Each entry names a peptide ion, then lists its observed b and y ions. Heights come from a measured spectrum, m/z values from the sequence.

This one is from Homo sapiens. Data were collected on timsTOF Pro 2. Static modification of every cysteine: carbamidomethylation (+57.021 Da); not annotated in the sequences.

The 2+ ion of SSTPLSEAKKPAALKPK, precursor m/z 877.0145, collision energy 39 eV
[724.472,999] [y7];[773.368,879] [b8];
[852.567,328] [y8];[901.463,626] [b9];
[1029.557,865] [b10];[1051.699,552] [y10];
[1180.741,149] [y11];[1197.647,298] [b12]

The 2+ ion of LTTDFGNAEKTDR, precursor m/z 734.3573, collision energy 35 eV
[391.194,458] [y3];[431.214,477] [b4];
[519.289,211] [y4];[578.282,578] [b5];
[648.331,999] [y5];[719.368,302] [y6];
[820.384,92] [b8];[833.411,422] [y7];
[890.433,926] [y8];[949.426,275] [b9];
[1037.501,403] [y9];[1152.528,238] [y10];
[1253.576,431] [y11]

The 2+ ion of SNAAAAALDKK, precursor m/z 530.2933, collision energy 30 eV
[202.082,122] [b2];[273.119,253] [b3];
[275.208,257] [y2];[344.156,152] [b4];
[390.235,300] [y3];[415.194,159] [b5];
[503.319,192] [y4];[557.268,108] [b7];
[574.356,271] [y5];[645.393,384] [y6];
[670.352,68] [b8];[716.430,999] [y7];
[785.379,171] [b9];[787.467,854] [y8];
[858.504,473] [y9];[913.474,89] [b10];
[972.547,105] [y10]

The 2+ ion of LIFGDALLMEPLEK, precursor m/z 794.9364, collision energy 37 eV
[227.175,174] [b2];[276.155,445] [y2];
[431.265,90] [b4];[486.292,993] [y4];
[546.292,322] [b5];[615.335,335] [y5];
[617.329,999] [b6];[730.413,329] [b7];
[746.375,483] [y6];[843.497,528] [b8];
[859.459,870] [y7];[972.543,316] [y8];
[974.538,213] [b9];[1043.581,400] [y9];
[1103.581,297] [b10];[1158.608,90] [y10];
[1215.629,380] [y11];[1362.697,541] [y12]

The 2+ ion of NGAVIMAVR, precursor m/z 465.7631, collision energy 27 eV
[345.224,283] [y3];[476.265,863] [y4];
[586.302,244] [b6];[589.349,999] [y5];
[688.417,559] [y6];[759.455,215] [y7];
[816.476,86] [y8]

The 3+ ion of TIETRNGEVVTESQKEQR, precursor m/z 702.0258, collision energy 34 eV
[215.139,303] [b2];[303.178,64] [y2];
[451.222,780] [b8^2];[500.757,999] [b9^2];
[503.252,464] [y8^2];[552.786,419] [y9^2];
[560.315,284] [y4];[600.815,574] [b11^2];
[602.320,412] [y10^2];[688.374,213] [y5];
[772.395,548] [b7];[775.406,342] [y6];
[901.437,412] [b8];[901.450,496] [b16^2];
[904.448,316] [y7];[945.469,451] [y16^2];
[1000.506,702] [b9];[1005.496,387] [y8];
[1104.564,309] [y9]

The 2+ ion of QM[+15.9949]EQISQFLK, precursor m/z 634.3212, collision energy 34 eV
[276.101,415] [b2];[405.144,306] [b3];
[407.265,257] [y3];[533.202,224] [b4];
[535.324,306] [y4];[622.356,835] [y5];
[646.286,371] [b5];[733.319,246] [b6];
[735.440,999] [y6];[861.377,295] [b7];
[863.499,191] [y7];[992.541,306] [y8];
[1008.445,136] [b8];[1121.530,300] [b9];
[1139.577,251] [y9]

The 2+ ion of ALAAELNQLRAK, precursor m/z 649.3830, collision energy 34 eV
[256.166,584] [b3];[327.203,408] [b4];
[374.251,324] [y3];[456.245,528] [b5];
[487.335,605] [y4];[569.329,211] [b6];
[615.394,366] [y5];[729.437,999] [y6];
[811.431,605] [b8];[842.521,317] [y7];
[971.563,626] [y8];[1042.600,401] [y9];
[1080.616,70] [b10];[1113.637,837] [y10];
[1151.653,260] [b11];[1226.722,281] [y11]

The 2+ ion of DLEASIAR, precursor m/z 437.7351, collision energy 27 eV
[229.118,54] [b2];[246.156,23] [y2];
[358.161,31] [b3];[359.240,43] [y3];
[429.198,28] [b4];[446.272,136] [y4];
[516.230,21] [b5];[517.309,458] [y5];
[629.314,31] [b6];[646.352,999] [y6];
[759.436,16] [y7]

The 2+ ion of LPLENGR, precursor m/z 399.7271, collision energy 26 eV
[346.183,742] [y3];[475.226,695] [y4];
[588.310,999] [y5];[624.335,228] [b6];
[685.363,419] [y6]